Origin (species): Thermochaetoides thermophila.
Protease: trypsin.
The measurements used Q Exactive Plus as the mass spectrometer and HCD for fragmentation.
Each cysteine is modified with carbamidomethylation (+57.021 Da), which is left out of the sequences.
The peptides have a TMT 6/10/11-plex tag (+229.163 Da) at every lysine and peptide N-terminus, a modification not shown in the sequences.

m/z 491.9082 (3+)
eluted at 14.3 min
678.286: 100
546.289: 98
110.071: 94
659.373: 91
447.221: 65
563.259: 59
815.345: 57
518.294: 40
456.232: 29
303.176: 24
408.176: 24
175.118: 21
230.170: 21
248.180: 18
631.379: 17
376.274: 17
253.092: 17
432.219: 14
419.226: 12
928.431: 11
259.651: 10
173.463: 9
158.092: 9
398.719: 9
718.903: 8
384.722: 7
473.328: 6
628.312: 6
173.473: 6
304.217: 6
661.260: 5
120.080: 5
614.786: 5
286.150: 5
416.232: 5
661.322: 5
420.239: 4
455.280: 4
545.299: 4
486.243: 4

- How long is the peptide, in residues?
  It contains 11 residues.

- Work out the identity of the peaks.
  175.118 (y1) | 303.176 (y3) | 432.219 (y4) | 563.259 (y5) | 678.286 (y6) | 815.345 (y7) | 408.176 (y7^2) | 928.431 (y8) | 447.221 (b2) | 546.289 (b3) | 659.373 (b4) | 398.719 (b5^2) | 456.232 (b6^2) | 614.786 (b9^2) | 158.092 (y1-NH3) | 286.150 (y3-NH3) | 661.260 (y6-NH3) | 419.226 (a2) | 518.294 (a3) | 631.379 (a4) | 253.092 (int(HD)) | 110.071 (imm. H) | 230.170 (tag ion)

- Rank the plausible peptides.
  GCVLHDMEGAR
Estimated confidence: 0.99

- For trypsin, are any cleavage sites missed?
  No missed sites.

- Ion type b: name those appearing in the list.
  b2, b3, b4, b5, b6 and b9.

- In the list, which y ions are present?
  y1, y3, y4, y5, y6, y7 and y8.